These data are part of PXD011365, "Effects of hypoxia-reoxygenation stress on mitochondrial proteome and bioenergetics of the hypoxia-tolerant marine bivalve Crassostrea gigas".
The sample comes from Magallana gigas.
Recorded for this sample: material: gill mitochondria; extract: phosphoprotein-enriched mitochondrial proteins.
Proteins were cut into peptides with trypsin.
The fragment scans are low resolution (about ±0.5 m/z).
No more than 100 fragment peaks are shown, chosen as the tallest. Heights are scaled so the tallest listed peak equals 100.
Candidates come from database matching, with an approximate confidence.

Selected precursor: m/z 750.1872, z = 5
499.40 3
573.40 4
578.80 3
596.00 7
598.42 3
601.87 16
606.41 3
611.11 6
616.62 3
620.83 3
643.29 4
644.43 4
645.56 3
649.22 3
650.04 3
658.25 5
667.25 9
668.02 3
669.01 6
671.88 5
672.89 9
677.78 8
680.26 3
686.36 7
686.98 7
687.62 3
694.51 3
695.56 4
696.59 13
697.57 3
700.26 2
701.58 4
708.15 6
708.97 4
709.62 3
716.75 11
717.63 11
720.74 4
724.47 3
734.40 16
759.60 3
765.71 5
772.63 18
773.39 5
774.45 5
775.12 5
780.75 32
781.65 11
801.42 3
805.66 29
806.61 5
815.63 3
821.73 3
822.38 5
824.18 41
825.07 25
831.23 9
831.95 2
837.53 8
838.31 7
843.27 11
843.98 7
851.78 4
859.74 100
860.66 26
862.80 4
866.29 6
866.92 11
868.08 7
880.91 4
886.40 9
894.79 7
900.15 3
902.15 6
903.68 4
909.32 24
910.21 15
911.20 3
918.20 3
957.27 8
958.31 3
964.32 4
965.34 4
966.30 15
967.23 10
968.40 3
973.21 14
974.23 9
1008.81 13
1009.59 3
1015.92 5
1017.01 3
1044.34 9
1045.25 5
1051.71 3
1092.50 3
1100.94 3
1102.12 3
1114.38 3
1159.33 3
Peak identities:
y6+	780.75
y14++	824.18
y15++ +A	859.74
y16++ +V	909.32
y17++ +Q	973.21
y18++ +A	1008.81
y19++ +A	1044.34
y20+++ +I	734.40
b15++	831.23
b16++ +A	866.92
b18++ +AQ	966.30
b18-H2O++	957.27
y6+ M+1	781.65
Candidate: GDEVDSLKFTQLVDIAAQVASGMGYLEENKLIHR
Est. probability: 99%
Modifications: none; Formula: C164H264N44O54S; Monoisotopic mass: 3745.8985 Da; Error: +0.3 ppm; Bonds covered: 8 of 33; Measured neutral mass: 3745.900 Da; Stretches of unproven order: G1-D14, S21-E28, N29-R34